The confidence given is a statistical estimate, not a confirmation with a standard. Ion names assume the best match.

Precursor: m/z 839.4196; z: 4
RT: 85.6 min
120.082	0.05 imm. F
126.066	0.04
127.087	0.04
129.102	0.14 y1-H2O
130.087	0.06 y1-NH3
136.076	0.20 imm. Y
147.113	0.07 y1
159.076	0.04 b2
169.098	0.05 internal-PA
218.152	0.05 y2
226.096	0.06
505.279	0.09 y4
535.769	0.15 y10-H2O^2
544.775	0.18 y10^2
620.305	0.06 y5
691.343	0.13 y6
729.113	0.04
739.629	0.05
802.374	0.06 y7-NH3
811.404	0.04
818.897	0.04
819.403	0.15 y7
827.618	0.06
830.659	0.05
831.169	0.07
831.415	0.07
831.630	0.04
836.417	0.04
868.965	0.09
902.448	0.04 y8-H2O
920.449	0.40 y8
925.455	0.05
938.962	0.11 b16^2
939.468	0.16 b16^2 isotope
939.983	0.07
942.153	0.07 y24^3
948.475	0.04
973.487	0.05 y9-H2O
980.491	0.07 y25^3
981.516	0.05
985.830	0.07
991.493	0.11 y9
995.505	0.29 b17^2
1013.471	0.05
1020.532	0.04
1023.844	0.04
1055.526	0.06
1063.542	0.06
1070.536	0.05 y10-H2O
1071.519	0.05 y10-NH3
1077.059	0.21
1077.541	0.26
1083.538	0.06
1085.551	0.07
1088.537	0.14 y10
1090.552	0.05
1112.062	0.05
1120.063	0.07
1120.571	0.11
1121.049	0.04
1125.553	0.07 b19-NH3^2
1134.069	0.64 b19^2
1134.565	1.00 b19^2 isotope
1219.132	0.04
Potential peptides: {"TGQEDPERYLFVDRAVIYNPATQADWTAK": 0.99}
Theoretical neutral mass: 3353.6317 Da | Explained intensity: 68% | Backbone bonds with an ion: 14 of 28 | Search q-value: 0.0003 | Observed mass: 3353.649 Da | Order not fixed by the main ion series: T1-G2, Q3-E4, P6-V16, Y18-N19, W26-T27

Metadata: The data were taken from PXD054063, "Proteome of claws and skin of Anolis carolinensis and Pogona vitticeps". Species listed for the study: Anolis carolinensis and Pogona vitticeps. The study tests whether genes linked to claws (hair keratin homologs and epidermal differentiation complex genes EDYM1 and EDCCs) are expressed as proteins in lizard claws. Claws or claw-bearing toes and skin of the green anole and bearded dragon were compared by shotgun proteomics. Tissue lysed in urea/thiourea/CHAPSO/DTT at 70 °C, homogenized, reduced, alkylated, SP3 bead cleanup, trypsin/LysC digestion, SPE; nano-LC Ultimate 3000 with Orbitrap Exploris 480 and FAIMS. The sample: material: back skin. The peptides result from digestion with trypsin. Run on Orbitrap Exploris 480, fragmented with HCD.